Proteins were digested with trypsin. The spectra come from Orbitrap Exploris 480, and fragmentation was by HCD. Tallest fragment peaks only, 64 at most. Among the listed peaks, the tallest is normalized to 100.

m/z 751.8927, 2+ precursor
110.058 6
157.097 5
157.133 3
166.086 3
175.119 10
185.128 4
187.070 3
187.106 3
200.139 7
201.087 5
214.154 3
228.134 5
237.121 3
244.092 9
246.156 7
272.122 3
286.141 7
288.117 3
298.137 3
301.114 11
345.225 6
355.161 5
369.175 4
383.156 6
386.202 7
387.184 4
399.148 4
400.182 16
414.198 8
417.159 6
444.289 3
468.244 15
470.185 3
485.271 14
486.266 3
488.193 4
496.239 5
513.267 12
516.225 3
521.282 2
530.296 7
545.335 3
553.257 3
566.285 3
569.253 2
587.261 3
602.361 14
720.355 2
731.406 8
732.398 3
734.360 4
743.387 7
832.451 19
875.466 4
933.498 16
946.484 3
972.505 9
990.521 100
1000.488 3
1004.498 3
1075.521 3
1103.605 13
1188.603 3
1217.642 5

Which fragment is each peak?
- y10, 990.521
- y8, 832.451
- b4, 400.182
- y9, 933.498
- a5, 485.271
- y6, 602.361
- y11, 1103.605
- b5, 513.267
- internal-GEN, 301.114
- y1, 175.119
- y10-18, 972.505
- internal-EN, 244.092
- y7, 731.406
- internal-GENI, 414.198
- internal-NIGT, 386.202
- internal-NI-28, 200.139
- y2, 246.156
- parent-17^2, 743.387
- b3, 286.141
- y3, 345.225
- b4-17, 383.156
- b2, 157.097
- internal-NI, 228.134
- b5-17, 496.239
- y12, 1217.642
- internal-EGTV, 387.184
- internal-TEG, 288.117
- internal-GE, 187.070
- y4, 444.289
- b6-17, 553.257
- y5, 545.335

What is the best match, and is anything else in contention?
VGENIGTTEGTVVAR
Conf.: 0.99

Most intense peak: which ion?
The peak at m/z 990.521 is assigned to y10, which represents the last 10 residues (GTTEGTVVAR), charge 1+.